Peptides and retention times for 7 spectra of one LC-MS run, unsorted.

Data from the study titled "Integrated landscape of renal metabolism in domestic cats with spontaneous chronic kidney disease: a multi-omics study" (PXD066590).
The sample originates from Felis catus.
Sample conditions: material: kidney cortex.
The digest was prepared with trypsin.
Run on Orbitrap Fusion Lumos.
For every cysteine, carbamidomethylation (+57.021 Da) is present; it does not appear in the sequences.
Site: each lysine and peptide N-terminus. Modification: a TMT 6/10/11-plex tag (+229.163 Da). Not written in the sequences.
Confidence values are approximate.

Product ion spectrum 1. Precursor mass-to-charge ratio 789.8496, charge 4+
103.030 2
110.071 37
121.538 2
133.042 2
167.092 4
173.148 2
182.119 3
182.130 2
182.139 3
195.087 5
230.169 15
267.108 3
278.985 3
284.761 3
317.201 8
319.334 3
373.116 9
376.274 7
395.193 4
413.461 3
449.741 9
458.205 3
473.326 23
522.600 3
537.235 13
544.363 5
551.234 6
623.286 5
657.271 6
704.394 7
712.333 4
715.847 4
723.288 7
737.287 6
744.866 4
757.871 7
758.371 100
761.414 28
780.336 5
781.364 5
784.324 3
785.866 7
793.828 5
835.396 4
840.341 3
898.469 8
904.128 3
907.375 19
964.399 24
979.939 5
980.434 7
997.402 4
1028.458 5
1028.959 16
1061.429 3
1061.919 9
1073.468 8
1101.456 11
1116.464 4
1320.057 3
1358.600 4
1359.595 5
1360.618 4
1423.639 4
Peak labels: 376.274 [y1 +K] | 473.326 [y2 +P] | 544.363 [y3 +A] | 704.394 [y4 +C] | 761.414 [y5 +G] | 898.469 [y6 +H] | 449.741 [y6^2+] | 712.333 [y11^2+] | 785.866 [y12^2+ +F] | 979.939 [y15^2+ +DCI] | 1028.458 [y16^2+ +P] | 317.201 [b1 +S] | 907.375 [b5] | 964.399 [b6 +G] | 1101.456 [b7 +H] | 551.234 [b7^2+] | 657.271 [b9^2+ +PD] | 737.287 [b10^2+ +C] | 793.828 [b11^2+ +I] | 1061.429 [b16^2+] | 1073.468 [a7] | 167.092 [GH-28 internal] | 195.087 [GH internal] | 267.108 [EH internal] | 373.116 [PDC internal] | 110.071 [immonium H] | 133.042 [immonium C(cam)] | 230.169 [intact tag] | 980.434 [y15^2+ 13C]
Putative IDs:
1. SWECDGHPDCIFGSDEHHGCAPK, probability 0.99
Elution time: 50.7 minutes

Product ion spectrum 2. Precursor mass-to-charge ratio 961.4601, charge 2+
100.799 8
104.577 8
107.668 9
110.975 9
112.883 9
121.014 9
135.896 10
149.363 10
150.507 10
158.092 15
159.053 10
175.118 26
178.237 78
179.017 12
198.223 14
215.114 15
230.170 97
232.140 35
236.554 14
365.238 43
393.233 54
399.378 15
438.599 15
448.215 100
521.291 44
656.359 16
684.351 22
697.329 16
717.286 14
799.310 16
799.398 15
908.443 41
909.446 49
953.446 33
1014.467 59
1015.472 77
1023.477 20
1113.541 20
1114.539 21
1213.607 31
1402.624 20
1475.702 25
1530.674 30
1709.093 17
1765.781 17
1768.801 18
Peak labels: 175.118 [y1 +R] | 232.140 [y2 +G] | 448.215 [y4 +SE] | 908.443 [y8] | 1023.477 [y9 +D] | 393.233 [b1 +Y] | 521.291 [b2 +Q] | 684.351 [b3 +Y] | 1014.467 [b6 +NTD] | 1113.541 [b7 +V] | 158.092 [y1-17] | 215.114 [y2-17] | 365.238 [a1] | 656.359 [a3] | 230.170 [intact tag] | 1114.539 [b7 13C]
Putative IDs:
1. YQYNTDVVFDSEGR, probability 0.99
Elution time: 100.0 minutes

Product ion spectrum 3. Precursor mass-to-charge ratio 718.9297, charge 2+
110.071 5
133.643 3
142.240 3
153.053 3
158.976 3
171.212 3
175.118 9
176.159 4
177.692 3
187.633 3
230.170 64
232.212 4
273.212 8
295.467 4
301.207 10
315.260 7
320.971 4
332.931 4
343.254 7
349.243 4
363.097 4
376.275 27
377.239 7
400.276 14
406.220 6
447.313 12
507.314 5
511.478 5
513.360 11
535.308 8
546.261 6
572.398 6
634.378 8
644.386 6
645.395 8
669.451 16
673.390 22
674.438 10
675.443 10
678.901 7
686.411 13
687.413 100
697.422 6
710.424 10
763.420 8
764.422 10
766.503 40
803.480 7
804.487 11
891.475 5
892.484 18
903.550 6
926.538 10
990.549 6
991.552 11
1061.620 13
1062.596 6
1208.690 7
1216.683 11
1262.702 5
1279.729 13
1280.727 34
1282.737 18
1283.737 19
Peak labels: 376.275 [y1 +K] | 447.313 [y2 +A] | 674.438 [y5 +GAV] | 803.480 [y6 +E] | 377.239 [b1 +F] | 535.308 [b3 +GT] | 634.378 [b4 +V] | 763.420 [b5 +E] | 891.475 [b7 +GA] | 990.549 [b8 +V] | 349.243 [a1] | 507.314 [a3] | 710.424 [precursor-17^2+] | 230.170 [intact tag]
Putative IDs:
1. FGTVEGAVAK, probability 0.99
Elution time: 79.5 minutes

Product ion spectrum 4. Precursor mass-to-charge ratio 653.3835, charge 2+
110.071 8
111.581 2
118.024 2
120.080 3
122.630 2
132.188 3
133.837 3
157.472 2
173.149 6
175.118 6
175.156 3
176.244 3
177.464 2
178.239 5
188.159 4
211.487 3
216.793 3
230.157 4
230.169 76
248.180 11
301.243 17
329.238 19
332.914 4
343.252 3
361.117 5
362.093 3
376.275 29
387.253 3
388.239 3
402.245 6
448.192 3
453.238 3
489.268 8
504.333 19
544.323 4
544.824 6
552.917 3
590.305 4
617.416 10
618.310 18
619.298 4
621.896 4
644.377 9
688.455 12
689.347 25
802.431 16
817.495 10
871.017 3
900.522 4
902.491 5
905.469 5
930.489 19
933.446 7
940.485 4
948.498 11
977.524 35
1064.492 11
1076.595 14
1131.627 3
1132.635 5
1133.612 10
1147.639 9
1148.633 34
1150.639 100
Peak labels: 376.275 [y1 +K] | 504.333 [y2 +Q] | 617.416 [y3 +I] | 688.455 [y4 +A] | 817.495 [y5 +E] | 489.268 [b2 +MQ] | 618.310 [b3 +E] | 689.347 [b4 +A] | 802.431 [b5 +I] | 930.489 [b6 +Q] | 902.491 [a6] | 644.377 [precursor-18^2+] | 230.169 [intact tag]
Putative IDs:
1. MQEAIQK, probability 0.95
Elution time: 46.9 minutes

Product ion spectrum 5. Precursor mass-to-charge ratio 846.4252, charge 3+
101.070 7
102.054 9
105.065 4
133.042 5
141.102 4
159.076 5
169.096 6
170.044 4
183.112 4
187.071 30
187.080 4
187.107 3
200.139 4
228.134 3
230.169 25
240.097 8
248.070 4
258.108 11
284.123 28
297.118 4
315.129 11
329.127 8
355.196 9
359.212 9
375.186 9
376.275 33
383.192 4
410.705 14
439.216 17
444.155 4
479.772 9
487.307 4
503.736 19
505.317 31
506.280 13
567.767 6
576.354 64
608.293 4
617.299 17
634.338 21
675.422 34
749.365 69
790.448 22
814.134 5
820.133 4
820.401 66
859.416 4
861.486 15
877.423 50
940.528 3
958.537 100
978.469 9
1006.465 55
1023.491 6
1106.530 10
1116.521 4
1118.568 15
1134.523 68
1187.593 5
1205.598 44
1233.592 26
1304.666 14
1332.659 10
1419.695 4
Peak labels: 376.275 [y1 +K] | 505.317 [y2 +E] | 576.354 [y3 +A] | 675.422 [y4 +V] | 790.448 [y5 +D] | 861.486 [y6 +A] | 958.537 [y7 +P] | 479.772 [y7^2+] | 1118.568 [y8 +C] | 1205.598 [y9 +S] | 1304.666 [y10 +V] | 359.212 [b1 +E] | 506.280 [b2 +F] | 634.338 [b3 +Q] | 749.365 [b4 +D] | 820.401 [b5 +A] | 877.423 [b6 +G] | 1006.465 [b7 +E] | 1134.523 [b8 +Q] | 1233.592 [b9 +V] | 1332.659 [b10 +V] | 1419.695 [b11 +S] | 487.307 [y2-18] | 940.528 [y7-18] | 1187.593 [y9-18] | 859.416 [b6-18] | 1116.521 [b8-18] | 978.469 [a7] | 1106.530 [a8] | 141.102 [PA-28 internal] | 159.076 [DA-28 internal] | 169.096 [PA internal] | 187.071 [DA internal] | 187.107 [VS internal] | 200.139 [QV-28 internal] | 228.134 [QV internal] | 240.097 [EQ-18 internal] | 248.070 [SC internal] | 258.108 [EQ internal] | 284.123 [PAD internal] | 315.129 [QDA internal] | 329.127 [CPA internal] | 383.192 [PADV internal] | 444.155 [CPAD internal] | 101.070 [immonium Q] | 102.054 [immonium E] | 133.042 [immonium C(cam)] | 230.169 [intact tag]
Putative IDs:
1. EFQDAGEQVVSCPADVAEK, probability 0.99
Elution time: 109.5 minutes

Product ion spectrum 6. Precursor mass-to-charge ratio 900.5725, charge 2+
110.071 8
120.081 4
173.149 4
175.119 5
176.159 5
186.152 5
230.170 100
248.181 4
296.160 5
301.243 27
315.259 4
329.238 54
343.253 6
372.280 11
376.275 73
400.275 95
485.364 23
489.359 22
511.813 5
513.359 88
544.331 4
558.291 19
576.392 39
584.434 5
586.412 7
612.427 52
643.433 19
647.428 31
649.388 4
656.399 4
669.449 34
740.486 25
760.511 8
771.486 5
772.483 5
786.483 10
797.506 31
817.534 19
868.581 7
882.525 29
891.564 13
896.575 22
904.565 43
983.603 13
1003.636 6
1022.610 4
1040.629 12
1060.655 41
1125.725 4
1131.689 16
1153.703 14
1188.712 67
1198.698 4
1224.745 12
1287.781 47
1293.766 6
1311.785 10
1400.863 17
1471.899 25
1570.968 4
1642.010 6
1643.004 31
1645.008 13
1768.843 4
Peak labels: 376.275 [y1 +K] | 489.359 [y2 +I] | 576.392 [y3 +S] | 647.428 [y4 +A] | 760.511 [y5 +L] | 817.534 [y6 +G] | 904.565 [y7 +S] | 1003.636 [y8 +V] | 1060.655 [y9 +G] | 1131.689 [y10 +A] | 1188.712 [y11 +G] | 1287.781 [y12 +V] | 1400.863 [y13 +I] | 1471.899 [y14 +A] | 329.238 [b1 +V] | 400.275 [b2 +A] | 513.359 [b3 +I] | 612.427 [b4 +V] | 669.449 [b5 +G] | 740.486 [b6 +A] | 797.506 [b7 +G] | 896.575 [b8 +V] | 983.603 [b9 +S] | 1040.629 [b10 +G] | 1153.703 [b11 +L] | 1224.745 [b12 +A] | 1311.785 [b13 +S] | 1022.610 [b10-18] | 1293.766 [b13-18] | 301.243 [a1] | 372.280 [a2] | 485.364 [a3] | 584.434 [a4] | 868.581 [a8] | 1125.725 [a11] | 891.564 [precursor-18^2+] | 230.170 [intact tag]
Putative IDs:
1. VAIVGAGVSGLASIK, probability 0.99
Elution time: 136.1 minutes

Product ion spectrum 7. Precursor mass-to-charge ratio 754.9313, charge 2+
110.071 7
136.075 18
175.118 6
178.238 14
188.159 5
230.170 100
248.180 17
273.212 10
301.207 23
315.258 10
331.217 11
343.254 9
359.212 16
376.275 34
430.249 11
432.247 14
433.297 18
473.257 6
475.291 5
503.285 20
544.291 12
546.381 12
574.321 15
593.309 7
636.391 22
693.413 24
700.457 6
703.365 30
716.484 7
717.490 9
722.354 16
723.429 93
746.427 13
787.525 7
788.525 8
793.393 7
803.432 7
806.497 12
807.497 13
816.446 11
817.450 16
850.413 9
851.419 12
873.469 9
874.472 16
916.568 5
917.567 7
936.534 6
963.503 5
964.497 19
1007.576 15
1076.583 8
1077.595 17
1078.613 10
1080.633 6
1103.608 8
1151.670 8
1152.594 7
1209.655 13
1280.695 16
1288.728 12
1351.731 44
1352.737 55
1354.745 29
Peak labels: 376.275 [y1 +K] | 636.391 [y3 +PY] | 693.413 [y4 +G] | 806.497 [y5 +L] | 301.207 [b1 +A] | 432.247 [b2 +M] | 503.285 [b3 +A] | 574.321 [b4 +A] | 703.365 [b5 +E] | 816.446 [b6 +L] | 873.469 [b7 +G] | 273.212 [a1] | 475.291 [a3] | 136.075 [immonium Y] | 230.170 [intact tag]
Putative IDs:
1. AMAAELGPYK, probability 0.99
Likely interfering peptide: EAYEAGLIGK [z=2] - 430.249 [b2] | 433.297 [y2] | 546.381 [y3] | 593.309 [b3] | 716.484 [y5] | 722.354 [b4] | 787.525 [y6] | 793.393 [b5] | 850.413 [b6] | 916.568 [y7] | 963.503 [b7] | 1076.583 [b8]
Elution time: 86.0 minutes